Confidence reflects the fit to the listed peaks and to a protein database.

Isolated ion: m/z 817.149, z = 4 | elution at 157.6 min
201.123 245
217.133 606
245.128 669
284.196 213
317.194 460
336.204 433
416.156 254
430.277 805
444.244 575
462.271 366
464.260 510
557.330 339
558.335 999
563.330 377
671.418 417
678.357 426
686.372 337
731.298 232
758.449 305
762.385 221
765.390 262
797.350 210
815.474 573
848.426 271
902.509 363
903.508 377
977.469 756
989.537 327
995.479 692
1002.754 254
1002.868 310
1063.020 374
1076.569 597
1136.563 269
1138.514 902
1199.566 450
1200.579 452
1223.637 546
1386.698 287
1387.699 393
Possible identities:
1) VVHQVDSTEFGISDIDHYFSSSGSLQLAAR (confident)
Chemical formula: C143H217N39O49
Intensity explained: 68%
Bond coverage: 21 of 29
Protein match: magnesium chelatase (bchH-3, H2VFJ9)
Position in protein: 1094-1123
Protein's organism: Chlorobaculum tepidum
Observed mass: 3264.567 Da
Order not fixed by the main ion series: V1-H3, F10-G11, S13-D16, A28-R30
Peak annotations: internal IS = 201.123 | y3 = 317.194 | b3 = 336.204 | internal DHY = 416.156 | y4 = 430.277 | b4 = 464.260 | y5 = 558.335 | b5 = 563.330 | y6 = 671.418 | b6 = 678.357 | y7 = 758.449 | y14^2+ = 762.385 | b7 = 765.390 | y8 = 815.474 | b8-H2O = 848.426 | y9 = 902.509 | y9 13C = 903.508 | y18^2+ = 977.469 | y10 = 989.537 | b9 = 995.479 | y11 = 1076.569 | b11 = 1199.566 | y22^2+ = 1200.579 | y12 = 1223.637 | y13 = 1386.698 | y13 13C = 1387.699

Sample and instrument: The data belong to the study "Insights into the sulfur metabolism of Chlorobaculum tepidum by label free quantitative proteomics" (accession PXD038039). In terms of species, the sample is from Chlorobaculum tepidum TLS. Sample details: material: whole cell lysate; time: 40 hours post incubation. Peptides were generated by digestion with trypsin. The peptide ions were fragmented by HCD.